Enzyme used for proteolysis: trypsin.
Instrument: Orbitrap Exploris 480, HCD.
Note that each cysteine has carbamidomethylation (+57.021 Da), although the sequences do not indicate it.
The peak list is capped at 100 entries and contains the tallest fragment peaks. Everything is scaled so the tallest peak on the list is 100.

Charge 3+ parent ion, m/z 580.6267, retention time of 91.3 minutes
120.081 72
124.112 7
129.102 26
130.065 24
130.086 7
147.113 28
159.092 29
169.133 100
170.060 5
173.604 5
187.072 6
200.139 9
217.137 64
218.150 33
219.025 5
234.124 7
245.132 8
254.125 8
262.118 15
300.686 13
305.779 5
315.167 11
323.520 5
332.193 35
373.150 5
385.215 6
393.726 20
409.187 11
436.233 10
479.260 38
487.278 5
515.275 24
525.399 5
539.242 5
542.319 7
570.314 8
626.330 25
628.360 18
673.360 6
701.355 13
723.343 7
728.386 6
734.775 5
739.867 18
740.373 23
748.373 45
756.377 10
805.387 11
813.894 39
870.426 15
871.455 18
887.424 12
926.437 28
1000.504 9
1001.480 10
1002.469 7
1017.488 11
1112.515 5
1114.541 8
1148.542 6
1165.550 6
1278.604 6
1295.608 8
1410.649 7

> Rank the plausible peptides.
LMNRLWGENFFNAK
Match confidence: 0.99

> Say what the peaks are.
  120.081 Imm-F
  217.137 a2
  748.373 y12²⁺
  813.894 y13²⁺
  479.260 y4
  332.193 y3
  218.150 y2
  159.092 Imm-W
  147.113 y1
  926.437 y8
  129.102 y1-H2O
  626.330 y5
  515.275 b4
  740.373 y6
  628.360 b5
  871.455 b7
  739.867 y12-NH3²⁺
  262.118 internal NF
  315.167 y3-NH3
  805.387 y13-NH3²⁺
  409.187 internal NFF
  436.233 b7²⁺
  200.139 y2-H2O
  1000.504 b8
  1114.541 b9
  570.314 internal NRLW
  245.132 b2
  130.086 y1-NH3
  723.343 y6-NH3
  234.124 internal NF-CO
  187.072 internal GE
  1112.515 y9
  373.150 internal WGE
  487.278 a4

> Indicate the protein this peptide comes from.
Translation elongation factor 2-like (LOC113505410, A0A7E5WSW3), residues 246 to 259; it is shared, with other genes numbering 1.

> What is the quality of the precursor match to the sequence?
The calculated value is m/z 580.6277, and the resulting error is -1.8 ppm.

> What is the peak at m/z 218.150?
Assignment for m/z 218.150: y2, i.e. the last 2 residues (AK), charge 1+.

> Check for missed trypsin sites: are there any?
n = 1; after R4.